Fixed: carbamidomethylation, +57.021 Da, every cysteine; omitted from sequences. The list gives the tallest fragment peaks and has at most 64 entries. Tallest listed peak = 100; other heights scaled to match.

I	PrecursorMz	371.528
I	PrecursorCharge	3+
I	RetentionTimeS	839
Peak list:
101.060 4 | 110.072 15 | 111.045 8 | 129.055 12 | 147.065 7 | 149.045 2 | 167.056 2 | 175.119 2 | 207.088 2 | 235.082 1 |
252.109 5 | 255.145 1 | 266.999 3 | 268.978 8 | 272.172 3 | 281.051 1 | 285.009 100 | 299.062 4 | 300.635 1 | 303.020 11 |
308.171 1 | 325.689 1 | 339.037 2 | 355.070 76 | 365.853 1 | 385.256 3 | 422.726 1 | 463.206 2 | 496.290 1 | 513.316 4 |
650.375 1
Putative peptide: HNPNHQLPR [high]
PTMs: none; Monoisotopic mass: 1111.5635 Da; Intensity explained: 16%; Bond coverage: 6 of 8; Precursor neutral mass: 1111.562 Da; Order not shown by the fragments: H1-N2, P3-N4
Annotation: Imm-H (110.072) | y1 (175.119) | b2-NH3 (235.082) | b2 (252.109) | y2-NH3 (255.145) | y2 (272.172) | b5 2+ (300.635) | y5 2+ (325.689) | precursor-NH3 3+ (365.853) | y3 (385.256) | y7-NH3 2+ (422.726) | b4 (463.206) | y4-NH3 (496.290) | y4 (513.316) | y5 (650.375)

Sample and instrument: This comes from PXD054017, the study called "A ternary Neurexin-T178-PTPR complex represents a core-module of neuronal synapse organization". Organisms in this study: Mus musculus and Rattus norvegicus. Digestion of the proteins employed trypsin.